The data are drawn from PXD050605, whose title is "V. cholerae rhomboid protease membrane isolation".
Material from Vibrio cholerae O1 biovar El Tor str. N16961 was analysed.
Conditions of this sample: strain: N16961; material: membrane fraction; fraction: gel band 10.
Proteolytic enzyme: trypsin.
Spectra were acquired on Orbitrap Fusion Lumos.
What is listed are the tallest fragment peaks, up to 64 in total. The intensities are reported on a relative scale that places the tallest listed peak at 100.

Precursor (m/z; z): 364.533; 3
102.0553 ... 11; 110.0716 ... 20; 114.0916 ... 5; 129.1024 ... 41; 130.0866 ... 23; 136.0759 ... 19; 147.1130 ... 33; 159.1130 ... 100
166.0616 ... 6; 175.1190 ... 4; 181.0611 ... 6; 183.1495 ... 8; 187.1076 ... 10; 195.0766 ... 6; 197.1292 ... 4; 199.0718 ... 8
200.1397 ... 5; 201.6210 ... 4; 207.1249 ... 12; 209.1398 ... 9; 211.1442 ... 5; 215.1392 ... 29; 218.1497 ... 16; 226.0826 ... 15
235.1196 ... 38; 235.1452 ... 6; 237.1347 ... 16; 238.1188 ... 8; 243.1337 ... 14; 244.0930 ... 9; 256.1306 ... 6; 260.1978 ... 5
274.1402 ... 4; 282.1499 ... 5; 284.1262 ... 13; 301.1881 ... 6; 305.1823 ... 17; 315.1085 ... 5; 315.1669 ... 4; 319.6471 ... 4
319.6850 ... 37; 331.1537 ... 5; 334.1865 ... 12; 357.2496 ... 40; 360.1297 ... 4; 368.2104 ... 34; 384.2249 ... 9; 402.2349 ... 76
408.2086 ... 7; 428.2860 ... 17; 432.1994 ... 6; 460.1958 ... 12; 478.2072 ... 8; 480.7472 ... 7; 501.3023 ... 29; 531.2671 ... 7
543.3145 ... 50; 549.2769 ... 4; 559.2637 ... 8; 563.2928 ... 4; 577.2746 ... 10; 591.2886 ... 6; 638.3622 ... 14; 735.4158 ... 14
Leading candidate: LENPHVPSAK (near certain)
Theoretical neutral mass: 1090.5771 Da | Explained intensity: 49% | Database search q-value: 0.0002 | Residues whose order the peaks leave open: L1-E2
Marked peaks: immonium E 102.0553, immonium H 110.0716, y1-H2O 129.1024, y1-NH3 130.0866, y1 147.1130, y2-H2O 200.1397, y4^2 201.6210, a2 215.1392, y2 218.1497, internal PSA-H2O 238.1188, b2 243.1337, internal PSA 256.1306, y3 305.1823, y6^2 319.6850, internal PHV 334.1865, y7^2 368.2104, y4-H2O 384.2249, y4 402.2349, internal ENPH 478.2072, y9-H2O^2 480.7472, y5 501.3023, a5 563.2928, b5 591.2886, y6 638.3622, y7 735.4158